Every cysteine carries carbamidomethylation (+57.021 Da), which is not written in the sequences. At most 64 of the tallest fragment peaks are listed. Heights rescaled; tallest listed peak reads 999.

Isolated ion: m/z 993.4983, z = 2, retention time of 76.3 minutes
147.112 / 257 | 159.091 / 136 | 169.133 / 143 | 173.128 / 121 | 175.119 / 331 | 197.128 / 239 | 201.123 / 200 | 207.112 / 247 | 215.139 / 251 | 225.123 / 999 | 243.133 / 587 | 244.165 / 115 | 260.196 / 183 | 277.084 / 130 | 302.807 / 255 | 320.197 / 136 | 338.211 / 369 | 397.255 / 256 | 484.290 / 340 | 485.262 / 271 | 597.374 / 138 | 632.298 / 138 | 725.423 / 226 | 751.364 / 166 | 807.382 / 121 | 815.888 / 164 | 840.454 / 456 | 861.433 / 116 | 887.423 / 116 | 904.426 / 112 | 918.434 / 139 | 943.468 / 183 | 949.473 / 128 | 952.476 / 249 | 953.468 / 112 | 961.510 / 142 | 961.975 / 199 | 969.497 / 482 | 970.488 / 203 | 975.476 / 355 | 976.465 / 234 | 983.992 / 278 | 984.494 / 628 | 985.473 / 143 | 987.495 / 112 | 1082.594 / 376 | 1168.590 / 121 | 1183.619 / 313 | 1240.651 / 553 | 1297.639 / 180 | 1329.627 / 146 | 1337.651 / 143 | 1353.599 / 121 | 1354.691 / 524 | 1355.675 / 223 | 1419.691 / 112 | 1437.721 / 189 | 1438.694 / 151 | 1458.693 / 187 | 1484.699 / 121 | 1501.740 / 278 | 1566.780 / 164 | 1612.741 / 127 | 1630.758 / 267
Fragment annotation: y1 at 147.112; internal SI-CO at 173.128; internal SI at 201.123; a2 at 215.139; b2-H2O at 225.123; b2 at 243.133; y2 at 260.196; internal EM[+15.9949] at 277.084; b3-H2O at 338.211; y3 at 397.255; y4 at 484.290; b4 at 485.262; y5 at 597.374; b5 at 632.298; y6 at 725.423; y13^2 at 751.364; y14-NH3^2 at 807.382; y14^2 at 815.888; y7 at 840.454; b8 at 904.426; y8-NH3 at 952.476; y8 at 969.497; prec-H2O^2 at 984.494; y9 at 1082.594; y10 at 1183.619; y11 at 1240.651; y12-NH3 at 1337.651; y12 at 1354.691; b13-CH4SO at 1438.694; b13-H2O at 1484.699; y13 at 1501.740; y14-CH4SO at 1566.780; y14-H2O at 1612.741; y14 at 1630.758
ID: [+42.0106]-ISIEM[+15.9949]NGTLEDQLSHLK (0.85)
Calculated monoisotopic mass: 1984.9776 Da; Precursor mass error: +2.3 ppm; Backbone bonds with an ion: 15 of 16; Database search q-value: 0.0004; Protein match: Alpha-actinin-4 (Actn4, P57780); Protein's organism: Mus musculus; Precursor neutral mass: 1984.982 Da; Order not shown by the fragments: I1-S2

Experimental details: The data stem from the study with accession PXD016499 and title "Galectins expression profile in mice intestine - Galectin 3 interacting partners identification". The sample was obtained from Mus musculus. Conditions of this sample: strain: C57BL/6; material: jejunum enterocytes. Protein digestion was performed with trypsin. Fragmentation: HCD.